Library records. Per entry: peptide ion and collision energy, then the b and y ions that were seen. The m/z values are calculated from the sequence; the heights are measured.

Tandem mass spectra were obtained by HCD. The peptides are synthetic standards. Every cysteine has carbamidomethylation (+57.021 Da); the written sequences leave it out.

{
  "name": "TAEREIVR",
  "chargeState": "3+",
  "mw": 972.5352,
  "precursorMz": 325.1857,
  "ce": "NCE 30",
  "mz_array": [173.092, 175.119, 274.187, 336.711, 387.271, 401.233, 436.751, 458.236, 516.314],
  "intensity_array": [60, 250, 100, 160, 60, 430, 999, 20, 120],
  "ion": ["b2", "y1", "y2", "y5 2+", "y3", "y6 2+", "y7 2+", "b4", "y4"]
}

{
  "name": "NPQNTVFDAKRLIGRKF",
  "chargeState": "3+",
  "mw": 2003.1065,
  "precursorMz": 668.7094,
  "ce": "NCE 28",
  "mz_array": [166.086, 212.103, 294.181, 340.162, 445.290, 454.204, 507.304, 544.856, 555.252, 602.370, 636.328, 675.904, 725.438, 775.962, 832.983, 897.013, 945.539],
  "intensity_array": [143, 125, 18, 232, 36, 71, 36, 321, 36, 107, 36, 446, 446, 500, 999, 410, 54],
  "ion": ["y1", "b2", "y2", "b3", "y7 2+", "b4", "y4", "y9 2+", "b5", "y10 2+", "b11 2+", "y11 2+", "y12 2+", "y13 2+", "y14 2+", "y15 2+", "y16 2+"]
}

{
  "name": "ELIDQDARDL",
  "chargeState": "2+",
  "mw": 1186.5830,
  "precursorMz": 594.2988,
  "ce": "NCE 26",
  "mz_array": [132.102, 243.134, 247.129, 403.230, 473.235, 474.267, 589.294, 717.353, 832.380, 945.464],
  "intensity_array": [120, 480, 50, 90, 150, 180, 250, 280, 999, 509],
  "ion": ["y1", "b2", "y2", "y3", "y8 2+", "y4", "y5", "y6", "y7", "y8"]
}

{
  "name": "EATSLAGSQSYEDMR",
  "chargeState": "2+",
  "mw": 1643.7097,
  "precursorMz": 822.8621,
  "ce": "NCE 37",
  "mz_array": [175.119, 201.087, 302.135, 306.159, 421.186, 502.251, 550.229, 713.292, 800.324, 928.383, 1015.415, 1072.436, 1143.474, 1256.558, 1343.590, 1444.637],
  "intensity_array": [220, 240, 70, 999, 140, 20, 80, 130, 280, 120, 220, 999, 939, 160, 110, 40],
  "ion": ["y1", "b2", "b3", "y2", "y3", "b5", "y4", "y5", "y6", "y7", "y8", "y9", "y10", "y11", "y12", "y13"]
}

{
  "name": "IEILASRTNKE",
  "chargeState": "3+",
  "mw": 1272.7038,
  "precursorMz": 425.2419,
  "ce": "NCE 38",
  "mz_array": [148.060, 243.134, 276.155, 356.218, 367.693, 390.198, 403.212, 459.754, 491.246, 516.296, 647.347, 734.379, 805.416, 918.500, 1031.584],
  "intensity_array": [130, 629, 100, 40, 30, 20, 90, 120, 30, 20, 50, 330, 999, 719, 10],
  "ion": ["y1", "b2", "y2", "b3", "y6 2+", "y3", "y7 2+", "y8 2+", "y4", "y9 2+", "y5", "y6", "y7", "y8", "y9"]
}

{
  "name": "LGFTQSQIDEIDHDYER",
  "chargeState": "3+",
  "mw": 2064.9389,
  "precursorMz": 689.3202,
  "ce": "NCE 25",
  "mz_array": [171.113, 175.119, 304.162, 318.181, 360.159, 417.672, 419.229, 467.225, 474.215, 538.736, 547.287, 582.252, 596.249, 652.791, 716.821, 719.311, 760.337, 762.378, 824.366, 834.338, 874.890, 947.422, 948.424, 976.935, 990.489, 1076.464, 1191.491, 1304.575, 1519.666],
  "intensity_array": [120, 40, 40, 150, 40, 30, 100, 70, 20, 50, 60, 50, 130, 150, 130, 80, 999, 20, 519, 110, 919, 30, 250, 659, 10, 30, 70, 40, 20],
  "ion": ["b2", "y1", "y2", "b3", "y5 2+", "y6 2+", "b4", "y3", "y7 2+", "y8 2+", "b5", "y4", "y9 2+", "y10 2+", "y11 2+", "y5", "y12 2+", "b7", "y13 2+", "y6", "y14 2+", "y7", "y15 2+", "y16 2+", "b9", "y8", "y9", "y10", "y12"]
}

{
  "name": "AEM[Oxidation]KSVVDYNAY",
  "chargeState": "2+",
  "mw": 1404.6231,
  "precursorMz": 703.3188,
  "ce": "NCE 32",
  "mz_array": [182.081, 201.087, 253.118, 348.122, 367.161, 438.710, 476.217, 520.242, 563.249, 577.263, 612.782, 662.318, 761.386, 876.413, 1039.476, 1153.519, 1224.557],
  "intensity_array": [779, 300, 549, 300, 70, 240, 150, 130, 260, 160, 220, 380, 559, 999, 420, 150, 50],
  "ion": ["y1", "b2", "y2", "b3", "y3", "b8 2+", "b4", "b9 2+", "b5", "b10 2+", "b11 2+", "b6", "b7", "b8", "b9", "b10", "b11"]
}

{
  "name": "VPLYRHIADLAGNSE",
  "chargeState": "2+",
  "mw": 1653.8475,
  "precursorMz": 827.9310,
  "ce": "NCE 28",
  "mz_array": [148.060, 197.128, 235.092, 310.213, 349.135, 406.157, 440.264, 475.782, 477.194, 533.296, 589.838, 590.278, 625.356, 629.377, 653.867, 673.328, 705.305, 710.888, 729.870, 754.404, 766.436, 776.342, 778.397, 879.520, 889.426, 950.557, 1026.485, 1065.584, 1178.668, 1182.586, 1249.705, 1306.727, 1345.650, 1420.770, 1458.734, 1555.786],
  "intensity_array": [80, 190, 360, 100, 130, 160, 40, 70, 380, 859, 679, 130, 769, 220, 519, 50, 50, 999, 70, 739, 190, 110, 659, 500, 30, 320, 90, 609, 360, 80, 420, 200, 120, 60, 100, 30],
  "ion": ["y1", "b2", "y2", "b3", "y3", "y4", "b7 2+", "b8 2+", "y5", "b9 2+", "b10 2+", "y6", "b11 2+", "b5", "b12 2+", "y12 2+", "y7", "b13 2+", "y13 2+", "b14 2+", "b6", "y8", "y14 2+", "b7", "y9", "b8", "y10", "b9", "b10", "y11", "b11", "b12", "y12", "b13", "y13", "y14"]
}

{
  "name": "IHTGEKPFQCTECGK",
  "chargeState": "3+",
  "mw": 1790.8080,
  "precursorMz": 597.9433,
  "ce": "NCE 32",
  "mz_array": [147.113, 204.134, 251.150, 352.198, 364.165, 409.219, 493.208, 538.262, 563.736, 594.255, 627.784, 666.357, 692.305, 720.816, 754.286, 771.340, 839.869, 882.344, 1029.413, 1126.466, 1254.561, 1440.625],
  "intensity_array": [80, 140, 999, 100, 260, 10, 80, 40, 160, 150, 150, 30, 30, 220, 270, 769, 60, 110, 90, 619, 20, 10],
  "ion": ["y1", "y2", "b2", "b3", "y3", "b4", "y4", "b5", "y9 2+", "y5", "y10 2+", "b6", "y11 2+", "y12 2+", "y6", "y13 2+", "y14 2+", "y7", "y8", "y9", "y10", "y12"]
}

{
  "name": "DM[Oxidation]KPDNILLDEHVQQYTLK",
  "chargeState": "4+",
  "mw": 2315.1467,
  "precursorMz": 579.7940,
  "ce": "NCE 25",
  "mz_array": [147.113, 260.197, 263.070, 359.147, 361.245, 391.165, 415.689, 458.574, 472.231, 496.268, 508.780, 524.308, 573.301, 603.244, 630.815, 652.366, 685.369, 687.357, 717.287, 743.899, 780.425, 800.441, 830.371, 879.493, 943.455, 1016.552],
  "intensity_array": [20, 20, 30, 40, 20, 10, 100, 30, 30, 40, 50, 10, 110, 20, 250, 20, 80, 999, 250, 839, 50, 40, 220, 40, 20, 20],
  "ion": ["y1", "y2", "b2", "b6 2+", "y3", "b3", "b7 2+", "y11 3+", "b8 2+", "y12 3+", "y8 2+", "y4", "y9 2+", "b5", "y10 2+", "y5", "y17 3+", "y11 2+", "b6", "y12 2+", "y6", "y13 2+", "b7", "y7", "b8", "y8"]
}